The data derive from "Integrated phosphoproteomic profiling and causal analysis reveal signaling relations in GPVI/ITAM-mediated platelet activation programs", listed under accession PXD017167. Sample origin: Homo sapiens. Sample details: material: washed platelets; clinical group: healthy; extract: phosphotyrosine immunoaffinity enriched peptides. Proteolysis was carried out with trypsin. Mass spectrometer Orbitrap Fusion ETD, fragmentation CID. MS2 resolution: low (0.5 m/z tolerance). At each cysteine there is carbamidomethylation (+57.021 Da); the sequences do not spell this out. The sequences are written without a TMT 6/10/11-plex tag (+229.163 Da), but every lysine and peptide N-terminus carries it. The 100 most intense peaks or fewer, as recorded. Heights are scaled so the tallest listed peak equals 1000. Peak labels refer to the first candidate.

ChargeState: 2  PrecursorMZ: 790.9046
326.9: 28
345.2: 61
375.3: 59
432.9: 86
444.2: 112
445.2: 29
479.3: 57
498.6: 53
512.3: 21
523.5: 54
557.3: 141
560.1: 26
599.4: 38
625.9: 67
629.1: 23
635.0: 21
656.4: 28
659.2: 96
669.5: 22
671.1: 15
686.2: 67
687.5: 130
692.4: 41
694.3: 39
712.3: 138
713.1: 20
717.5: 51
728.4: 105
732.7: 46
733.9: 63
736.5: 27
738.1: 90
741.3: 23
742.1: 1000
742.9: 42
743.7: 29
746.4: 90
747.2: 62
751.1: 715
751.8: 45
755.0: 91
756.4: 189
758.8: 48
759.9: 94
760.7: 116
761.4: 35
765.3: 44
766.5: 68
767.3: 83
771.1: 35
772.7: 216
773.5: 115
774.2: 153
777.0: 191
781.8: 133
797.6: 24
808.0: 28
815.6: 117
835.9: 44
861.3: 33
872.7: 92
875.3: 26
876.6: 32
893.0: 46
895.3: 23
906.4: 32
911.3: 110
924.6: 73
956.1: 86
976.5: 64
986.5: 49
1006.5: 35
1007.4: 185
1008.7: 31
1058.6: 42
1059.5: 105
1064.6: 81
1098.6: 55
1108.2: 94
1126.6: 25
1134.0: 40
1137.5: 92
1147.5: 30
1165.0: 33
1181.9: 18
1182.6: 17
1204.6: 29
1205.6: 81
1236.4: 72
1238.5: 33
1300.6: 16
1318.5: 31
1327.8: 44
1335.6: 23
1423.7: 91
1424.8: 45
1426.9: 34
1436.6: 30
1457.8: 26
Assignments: 345.2: b1, 444.2: b2, 445.2: b2 iso1, 523.5: y2, 557.3: b3, 686.2: b4, 766.5: y3, 781.8: prec-H2O^2+, 815.6: b5, 895.3: y4, 1006.5: y5-H2O, 1007.4: y5-NH3, 1058.6: b6, 1137.5: y6, 1205.6: b7, 1236.4: y7
First choice: DVIEEY(+79.97)FK
Certainty: 0.99
Mods: phosphorylation on Y6
Monoisotopic mass: 1579.7941 Da
Precursor error: +0.4 ppm
Intensity explained: 17%
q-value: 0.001
From protein: Small ribosomal subunit protein eS12 (RPS12, P25398)
Location: 122-129
Observed mass: 1579.795 Da
Order taken from the database: none